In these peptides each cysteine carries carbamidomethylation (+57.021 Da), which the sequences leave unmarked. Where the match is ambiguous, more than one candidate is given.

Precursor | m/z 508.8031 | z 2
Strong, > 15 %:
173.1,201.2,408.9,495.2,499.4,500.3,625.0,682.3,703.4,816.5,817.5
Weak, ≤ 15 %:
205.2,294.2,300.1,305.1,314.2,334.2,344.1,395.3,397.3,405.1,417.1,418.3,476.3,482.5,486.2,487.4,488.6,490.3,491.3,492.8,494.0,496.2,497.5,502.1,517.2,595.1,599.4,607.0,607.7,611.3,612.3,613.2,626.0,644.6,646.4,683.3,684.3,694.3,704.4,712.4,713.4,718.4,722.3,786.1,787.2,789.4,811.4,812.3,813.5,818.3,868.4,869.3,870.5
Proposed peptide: LSEIGVLTGK
Conf.: 90%
Could also be: LSIEGVLTGK - 5%
Modified residues: none
Monoisotopic mass: 1015.5914 Da
Bonds covered: 4 of 9
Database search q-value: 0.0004
Protein: Peroxidase (KP509_02G005500, A0A8T2V734)
Location: 317-326
Protein's organism: Ceratopteris richardii
Measured neutral mass: 1015.592 Da
Order taken from the database: L1-S2, E3-G5, T8-K10
Identified fragments, taking the likeliest candidate: a2 at 173.1; b2 at 201.2; y3 at 305.1; y8^2+ at 408.9; y5 at 517.2; b6 at 599.4; b7-H2O at 694.3; b7 at 712.4; b7 isotope at 713.4; y8 at 816.5; y8 isotope at 817.5

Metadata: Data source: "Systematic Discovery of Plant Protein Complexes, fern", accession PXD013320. Organism of origin: Ceratopteris richardii. Frozen fronds powdered, extracted in Tris/NaCl/NP40 buffer, fractionated by SEC (BioSep SEC-s4000), SP3 bead digestion with trypsin, C18 desalting, Orbitrap Fusion data-dependent CID, 75 min gradient. Sample details: run type: fraction series; material: frond extract; extract: native extract, size exclusion chromatography. Proteolysis was carried out with trypsin. The mass spectrometer used for acquisition was Orbitrap Fusion. MS2 resolution: low (0.5 m/z tolerance).